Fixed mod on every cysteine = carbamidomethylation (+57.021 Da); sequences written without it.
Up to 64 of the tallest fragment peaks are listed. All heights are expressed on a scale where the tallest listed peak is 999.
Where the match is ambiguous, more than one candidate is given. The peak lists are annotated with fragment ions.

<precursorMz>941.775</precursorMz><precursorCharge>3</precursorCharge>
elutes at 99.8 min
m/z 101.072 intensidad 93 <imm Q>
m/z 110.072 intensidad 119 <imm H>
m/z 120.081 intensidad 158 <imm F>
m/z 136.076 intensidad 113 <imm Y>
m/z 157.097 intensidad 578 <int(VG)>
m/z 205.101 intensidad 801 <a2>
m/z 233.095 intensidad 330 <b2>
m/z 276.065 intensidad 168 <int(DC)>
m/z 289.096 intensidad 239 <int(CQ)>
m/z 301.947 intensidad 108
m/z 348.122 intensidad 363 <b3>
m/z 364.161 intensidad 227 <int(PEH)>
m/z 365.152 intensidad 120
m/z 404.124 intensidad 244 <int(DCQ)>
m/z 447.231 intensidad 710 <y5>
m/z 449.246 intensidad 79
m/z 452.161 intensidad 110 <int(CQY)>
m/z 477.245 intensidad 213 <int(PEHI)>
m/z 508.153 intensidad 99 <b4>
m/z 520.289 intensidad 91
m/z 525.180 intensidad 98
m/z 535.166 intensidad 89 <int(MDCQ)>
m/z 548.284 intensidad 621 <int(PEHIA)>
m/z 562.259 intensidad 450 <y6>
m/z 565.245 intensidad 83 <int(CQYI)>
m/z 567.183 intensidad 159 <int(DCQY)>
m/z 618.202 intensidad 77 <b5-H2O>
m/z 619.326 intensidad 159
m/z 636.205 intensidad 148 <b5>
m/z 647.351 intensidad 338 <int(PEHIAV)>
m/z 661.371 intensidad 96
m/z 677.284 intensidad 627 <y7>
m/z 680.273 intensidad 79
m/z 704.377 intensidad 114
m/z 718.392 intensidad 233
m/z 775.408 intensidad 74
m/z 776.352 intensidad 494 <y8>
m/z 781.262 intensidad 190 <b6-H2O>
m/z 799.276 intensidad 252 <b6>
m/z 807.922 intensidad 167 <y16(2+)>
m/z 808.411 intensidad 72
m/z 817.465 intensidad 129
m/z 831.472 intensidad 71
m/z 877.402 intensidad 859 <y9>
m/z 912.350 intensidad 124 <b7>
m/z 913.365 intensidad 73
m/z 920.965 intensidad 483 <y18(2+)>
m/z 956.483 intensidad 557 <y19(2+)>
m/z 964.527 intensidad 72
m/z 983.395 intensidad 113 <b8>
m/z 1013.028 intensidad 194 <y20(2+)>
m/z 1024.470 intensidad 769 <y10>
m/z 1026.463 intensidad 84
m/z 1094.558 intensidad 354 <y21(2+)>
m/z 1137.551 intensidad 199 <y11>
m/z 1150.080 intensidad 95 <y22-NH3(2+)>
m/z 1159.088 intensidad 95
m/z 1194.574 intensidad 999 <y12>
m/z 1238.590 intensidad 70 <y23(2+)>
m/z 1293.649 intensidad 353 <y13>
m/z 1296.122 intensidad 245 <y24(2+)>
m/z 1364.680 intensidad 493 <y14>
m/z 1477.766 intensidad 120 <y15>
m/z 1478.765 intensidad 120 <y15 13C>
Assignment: TMDCQYIAPEHIAVGLFTVDDGSAGR (confidence 0.99)
Modifications: only the fixed ones; Elemental formula: C121H187N33O41S2; Explained intensity: 89%; Cleavages seen: 19 of 25; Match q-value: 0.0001; Residues the ladder does not order: T1-M2, P9-E10, G22-R26

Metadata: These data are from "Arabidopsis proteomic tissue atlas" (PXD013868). This one is from Arabidopsis thaliana. Sample conditions: strain: Columbia-0; genotype: wild type. Digestion: trypsin. Fragmentation: HCD; instrument: Q Exactive HF.